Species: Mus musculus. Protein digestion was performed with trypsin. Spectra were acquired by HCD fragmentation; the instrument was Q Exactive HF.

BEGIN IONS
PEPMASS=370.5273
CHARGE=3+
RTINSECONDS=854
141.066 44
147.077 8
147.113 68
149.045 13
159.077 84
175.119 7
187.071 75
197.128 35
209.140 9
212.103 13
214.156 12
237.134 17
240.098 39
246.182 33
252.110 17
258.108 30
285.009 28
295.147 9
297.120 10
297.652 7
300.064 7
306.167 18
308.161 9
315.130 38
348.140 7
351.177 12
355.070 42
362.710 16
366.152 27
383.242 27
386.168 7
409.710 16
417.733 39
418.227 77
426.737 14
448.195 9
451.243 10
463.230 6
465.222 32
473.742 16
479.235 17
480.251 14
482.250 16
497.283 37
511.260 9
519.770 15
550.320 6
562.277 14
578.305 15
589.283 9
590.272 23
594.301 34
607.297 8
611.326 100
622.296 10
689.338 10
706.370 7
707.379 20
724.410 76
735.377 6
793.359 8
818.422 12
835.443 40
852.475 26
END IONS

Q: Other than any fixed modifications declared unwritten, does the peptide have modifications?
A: The answer is no.

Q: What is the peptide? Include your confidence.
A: AGEQINNHVK
Reliability: confident, 99%

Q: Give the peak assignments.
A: y1 147.113; int. GE-28 159.077; int. GE 187.071; int. HV-28 209.140; int. HV 237.134; b3-18 240.098; y2 246.182; int. NH 252.110; b3 258.108; int. GEQ-18 297.120; y5-17(2+) 297.652; y5(2+) 306.167; int. GEQ 315.130; int. NHV 351.177; y6(2+) 362.710; int. NNH 366.152; y3 383.242; b4 386.168; y7-17(2+) 418.227; y7(2+) 426.737; int. NNHV 465.222; int. INNH 479.235; y8-18(2+) 482.250; y4 497.283; y9-17(2+) 511.260; y9(2+) 519.770; y5-17 594.301; y5 611.326; y6-17 707.379; y6 724.410; y7-17 835.443; y7 852.475